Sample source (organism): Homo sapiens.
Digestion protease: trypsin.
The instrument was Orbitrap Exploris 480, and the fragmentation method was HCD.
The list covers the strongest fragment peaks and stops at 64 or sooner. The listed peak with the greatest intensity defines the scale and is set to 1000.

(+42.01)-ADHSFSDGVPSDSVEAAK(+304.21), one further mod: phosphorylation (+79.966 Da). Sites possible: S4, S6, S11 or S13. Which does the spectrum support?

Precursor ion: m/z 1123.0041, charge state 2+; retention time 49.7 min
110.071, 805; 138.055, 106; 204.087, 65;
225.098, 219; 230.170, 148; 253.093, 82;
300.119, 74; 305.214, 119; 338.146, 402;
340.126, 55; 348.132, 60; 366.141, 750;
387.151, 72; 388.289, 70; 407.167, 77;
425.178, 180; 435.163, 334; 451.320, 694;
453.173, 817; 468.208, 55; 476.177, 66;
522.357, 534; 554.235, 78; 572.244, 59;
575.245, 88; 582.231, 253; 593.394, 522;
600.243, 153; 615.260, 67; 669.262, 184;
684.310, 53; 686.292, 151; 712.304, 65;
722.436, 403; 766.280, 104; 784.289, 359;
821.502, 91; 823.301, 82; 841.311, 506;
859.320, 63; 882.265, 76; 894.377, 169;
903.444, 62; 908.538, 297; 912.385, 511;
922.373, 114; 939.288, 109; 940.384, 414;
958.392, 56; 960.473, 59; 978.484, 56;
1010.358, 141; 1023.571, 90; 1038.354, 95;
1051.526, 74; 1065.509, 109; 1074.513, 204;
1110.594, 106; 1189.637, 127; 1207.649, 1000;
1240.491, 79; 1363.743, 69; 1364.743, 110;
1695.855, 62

The modification must be on S6, not on S4, to fit b4 at 453.173 and b5 at 600.243. b8 at 939.288, y8 at 1110.594 and y9 at 1207.649: consistent with S6, not with S11. ion(s): y6 at 908.538, b8 at 939.288 and y9 at 1207.649 | fits: S6 | does not fit: S13. The residue carrying it is S6: (+42.01)-ADHSFS(+79.97)DGVPSDSVEAAK(+304.21).

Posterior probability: 0.99
Assignments: 110.071 = H immonium, 225.098 = int(HS), 253.093 = int(DH), 300.119 = int(PSD), 305.214 = intact tag, 338.146 = a3, 340.126 = int(DHS), 348.132 = b3-H2O, 366.141 = b3, 387.151 = int(PSDS), 425.178 = a4, 435.163 = b4-H2O, 451.320 = y1, 453.173 = b4, 522.357 = y2, 572.244 = a5, 582.231 = b5-H2O, 593.394 = y3, 600.243 = b5, 615.260 = int(PSDSVE), 669.262 = b6-H3PO4, 722.436 = y4, 784.289 = b7-H3PO4, 821.502 = y5, 841.311 = b8-H3PO4, 882.265 = b7, 908.538 = y6, 939.288 = b8, 940.384 = b9-H3PO4, 1010.358 = a9, 1023.571 = y7, 1038.354 = b9, 1110.594 = y8, 1189.637 = y9-H2O, 1207.649 = y9, 1363.743 = y11, 1364.743 = y11+i